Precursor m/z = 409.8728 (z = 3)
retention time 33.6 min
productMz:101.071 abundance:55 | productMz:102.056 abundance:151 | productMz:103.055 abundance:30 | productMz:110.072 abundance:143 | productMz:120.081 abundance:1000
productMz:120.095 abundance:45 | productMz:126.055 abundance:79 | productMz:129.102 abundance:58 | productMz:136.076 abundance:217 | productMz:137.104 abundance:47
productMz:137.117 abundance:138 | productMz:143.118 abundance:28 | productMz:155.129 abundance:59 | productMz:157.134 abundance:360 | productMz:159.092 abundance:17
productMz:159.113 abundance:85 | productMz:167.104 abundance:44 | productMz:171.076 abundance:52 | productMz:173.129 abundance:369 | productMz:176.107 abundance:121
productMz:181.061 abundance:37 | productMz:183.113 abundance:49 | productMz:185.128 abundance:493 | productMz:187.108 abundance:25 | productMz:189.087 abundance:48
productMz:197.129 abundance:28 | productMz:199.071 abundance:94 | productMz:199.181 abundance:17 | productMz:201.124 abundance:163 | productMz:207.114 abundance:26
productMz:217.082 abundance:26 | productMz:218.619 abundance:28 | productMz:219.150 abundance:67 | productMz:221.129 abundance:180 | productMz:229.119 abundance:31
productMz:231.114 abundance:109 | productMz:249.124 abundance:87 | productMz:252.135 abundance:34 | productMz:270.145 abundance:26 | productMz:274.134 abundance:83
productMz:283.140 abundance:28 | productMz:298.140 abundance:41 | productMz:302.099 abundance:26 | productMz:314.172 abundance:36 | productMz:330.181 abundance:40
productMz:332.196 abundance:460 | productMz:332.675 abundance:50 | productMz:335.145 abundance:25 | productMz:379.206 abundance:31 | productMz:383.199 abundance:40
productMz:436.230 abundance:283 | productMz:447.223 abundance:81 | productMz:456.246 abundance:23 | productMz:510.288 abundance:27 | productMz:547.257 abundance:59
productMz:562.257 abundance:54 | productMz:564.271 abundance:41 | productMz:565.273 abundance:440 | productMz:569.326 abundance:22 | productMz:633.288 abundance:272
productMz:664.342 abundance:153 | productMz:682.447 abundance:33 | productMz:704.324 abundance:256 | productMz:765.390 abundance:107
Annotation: y1 (185.128); y3 (379.206); y4 (436.230); y4²⁺ (218.619); y5 (565.273); y5²⁺ (283.140); y6 (664.342); y6²⁺ (332.675); y7 (765.390); y7²⁺ (383.199); b2 (217.082); b5 (564.271); y5-H2O (547.257); y5-H2O²⁺ (274.134); b2-H2O (199.071); b3-H2O (298.140); a1 (102.056); a2 (189.087); int SV-CO (159.113); int TV-CO (173.129); int TV-H2O (183.113); int SV (187.108); int TV (201.124); int FT-CO (221.129); int VE (229.119); int FT-H2O (231.114); int FT (249.124); immonium H (110.072); immonium F (120.081)
Likeliest peptide: ESVFTVEGGHR(+10)
Posterior probability: 0.99
Mods: a heavy SILAC label on R11
Formula: C46[13C]6H80N12[15N]4O18
Theoretical neutral mass: 1226.5919 Da
Precursor error: +3.8 ppm
Share of listed intensity explained: 60%
Protein match: Prohibitin-2 (PHB2, Q99623)
Residues: 38-48
Measured neutral mass: 1226.597 Da
Residues whose order the peaks leave open: E1-S2, V3-F4, G9-H10

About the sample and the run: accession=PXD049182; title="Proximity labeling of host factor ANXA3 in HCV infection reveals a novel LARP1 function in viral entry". Sample conditions: organism: Homo sapiens; hepatitis C virus; strain: Huh7.5; material: cell lysate streptavidin pull-down; extract: biotinylated proteins, streptavidin enrichment, in-gel trypsin digest. Digestion enzyme: trypsin. These are HCD spectra acquired on Q Exactive.